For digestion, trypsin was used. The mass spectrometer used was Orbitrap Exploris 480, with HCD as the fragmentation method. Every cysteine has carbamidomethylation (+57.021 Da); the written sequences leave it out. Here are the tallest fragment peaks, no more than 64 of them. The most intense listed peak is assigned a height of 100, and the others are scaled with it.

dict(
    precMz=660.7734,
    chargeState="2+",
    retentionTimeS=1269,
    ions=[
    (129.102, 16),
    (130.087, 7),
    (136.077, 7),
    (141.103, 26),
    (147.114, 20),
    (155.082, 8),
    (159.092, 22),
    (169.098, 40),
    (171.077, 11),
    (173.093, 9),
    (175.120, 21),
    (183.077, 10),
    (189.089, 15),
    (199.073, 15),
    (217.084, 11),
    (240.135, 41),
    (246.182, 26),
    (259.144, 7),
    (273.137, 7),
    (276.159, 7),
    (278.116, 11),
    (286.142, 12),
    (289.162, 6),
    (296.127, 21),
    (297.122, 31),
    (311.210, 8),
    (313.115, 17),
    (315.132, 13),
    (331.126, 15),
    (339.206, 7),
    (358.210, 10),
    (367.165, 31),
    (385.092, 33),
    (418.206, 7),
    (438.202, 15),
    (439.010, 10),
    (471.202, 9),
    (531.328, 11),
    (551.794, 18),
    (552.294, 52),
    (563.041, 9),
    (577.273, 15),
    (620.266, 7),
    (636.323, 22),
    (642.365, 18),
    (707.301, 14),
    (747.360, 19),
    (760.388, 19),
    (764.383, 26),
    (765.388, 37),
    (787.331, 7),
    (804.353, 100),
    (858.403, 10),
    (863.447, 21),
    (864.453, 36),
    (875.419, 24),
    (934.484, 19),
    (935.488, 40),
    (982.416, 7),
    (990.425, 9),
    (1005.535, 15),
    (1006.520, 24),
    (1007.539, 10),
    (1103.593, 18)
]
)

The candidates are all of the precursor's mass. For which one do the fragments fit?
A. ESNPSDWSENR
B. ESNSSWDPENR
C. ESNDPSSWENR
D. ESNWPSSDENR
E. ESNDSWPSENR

Answer: D
Number of matched b and y ions: 6 for A, 6 for B, 7 for C, 9 for D and 7 for E.

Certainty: very strong
Assignments:
W immonium	159.092
y(1)	175.120
a(2)	189.089
b(2)-18	199.073
b(2)	217.084
y(2)	289.162
b(3)-18	313.115
b(3)	331.126
y(3)	418.206
y(5)	620.266
y(6)	707.301
y(7)-17	787.331
y(7)	804.353
y(8)	990.425
Apparently also in the isolation window: ESPAAVQTSSDVK, 2+, precursor 659.83. Ions: y(1) 147.114, y(2) 246.182, y(6) 636.323, y(7) 764.383, y(8) 863.447, y(9) 934.484